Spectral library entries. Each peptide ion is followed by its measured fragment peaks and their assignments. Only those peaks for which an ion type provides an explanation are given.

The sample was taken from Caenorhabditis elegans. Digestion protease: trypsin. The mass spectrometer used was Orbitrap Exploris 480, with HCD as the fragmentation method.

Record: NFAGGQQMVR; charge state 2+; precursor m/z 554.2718
120.08/32 <immonium F>
175.12/18 <y1>
191.12/5 <internal FA-CO>
219.11/4 <internal FA>
234.12/73 <a2>
245.09/8 <b2-NH3>
262.12/26 <b2>
274.19/4 <y2>
333.15/10 <b3>
405.22/4 <y3>
533.29/7 <y4>
718.36/9 <y6>
775.38/72 <y7>
846.42/100 <y8>
Confidence in the match: 0.99

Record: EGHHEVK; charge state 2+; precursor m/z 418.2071
129.10/81 <y1-H2O>
130.09/59 <y1-NH3>
147.11/81 <y1>
159.08/3 <a2>
167.09/2 <internal GH-CO>
169.06/5 <b2-H2O>
195.09/4 <internal GH>
228.17/6 <y2-H2O>
239.11/3 <internal HE-CO>
246.18/46 <y2>
249.10/5 <internal HE-H2O>
267.11/20 <internal HE>
275.12/8 <internal HH>
286.61/7 <b5-H2O²⁺>
295.62/3 <b5²⁺>
306.12/27 <b3-H2O>
324.13/17 <b3>
325.17/28 <y5²⁺>
345.16/3 <b6²⁺>
348.16/8 <internal HEV-H2O>
353.68/17 <y6²⁺>
357.21/12 <y3-H2O>
366.18/9 <internal HEV>
375.22/11 <y3>
386.15/3 <internal HHE-H2O>
404.17/5 <internal HHE>
409.20/100 <prec-H2O²⁺>
433.20/7 <a4>
443.18/21 <b4-H2O>
461.19/14 <b4>
494.27/4 <y4-H2O>
503.23/4 <internal HHEV>
512.28/38 <y4>
562.23/6 <a5>
572.22/49 <b5-H2O>
590.23/33 <b5>
649.34/7 <y5>
661.30/6 <a6>
671.29/17 <b6-H2O>
689.30/18 <b6>
706.36/5 <y6>
Confidence in the match: 0.99